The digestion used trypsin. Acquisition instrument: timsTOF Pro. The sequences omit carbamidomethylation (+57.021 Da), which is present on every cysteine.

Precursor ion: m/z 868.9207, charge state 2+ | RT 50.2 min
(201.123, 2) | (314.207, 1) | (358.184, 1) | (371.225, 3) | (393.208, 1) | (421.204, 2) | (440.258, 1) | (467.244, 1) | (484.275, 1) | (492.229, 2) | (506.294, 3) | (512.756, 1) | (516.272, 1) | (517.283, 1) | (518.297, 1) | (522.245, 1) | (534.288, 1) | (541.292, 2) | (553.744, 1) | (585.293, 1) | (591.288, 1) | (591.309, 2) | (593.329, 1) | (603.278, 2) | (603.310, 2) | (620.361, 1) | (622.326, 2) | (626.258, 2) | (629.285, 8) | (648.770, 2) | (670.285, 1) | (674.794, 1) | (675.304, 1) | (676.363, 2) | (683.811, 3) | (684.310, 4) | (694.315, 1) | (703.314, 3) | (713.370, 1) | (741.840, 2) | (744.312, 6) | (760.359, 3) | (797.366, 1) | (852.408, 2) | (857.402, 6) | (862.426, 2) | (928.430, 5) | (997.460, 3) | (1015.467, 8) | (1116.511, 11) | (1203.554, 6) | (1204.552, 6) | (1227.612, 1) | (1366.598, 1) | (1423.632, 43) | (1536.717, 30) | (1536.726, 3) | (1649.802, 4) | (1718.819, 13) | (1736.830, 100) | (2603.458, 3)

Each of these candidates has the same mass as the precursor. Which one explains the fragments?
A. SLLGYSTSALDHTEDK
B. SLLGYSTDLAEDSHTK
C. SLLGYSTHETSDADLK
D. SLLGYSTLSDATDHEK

A; SLLGYSTSALDHTEDK.

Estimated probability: 99%
Fragment annotation: y4 at 492.229 | y5 at 629.285 | y6 at 744.312 | y7 at 857.402 | y8 at 928.430 | y9 at 1015.467 | y10 at 1116.511 | y11 at 1203.554 | y12 at 1366.598 | y12++ at 683.811 | y13 at 1423.632 | y14 at 1536.717 | y15 at 1649.802 | b2 at 201.123 | b3 at 314.207 | b4 at 371.225 | b5 at 534.288 | y9-H2O at 997.460 | y12-H2O++ at 674.794 | y12-NH3++ at 675.304 | y13-H2O++ at 703.314 | y14-NH3++ at 760.359 | b5-H2O at 516.272 | b6-H2O at 603.310 | b9-H2O at 862.426 | b12-H2O at 1227.612 | a5 at 506.294 | parent at 1736.830 | y12++ isotope at 684.310 | y11 isotope at 1204.552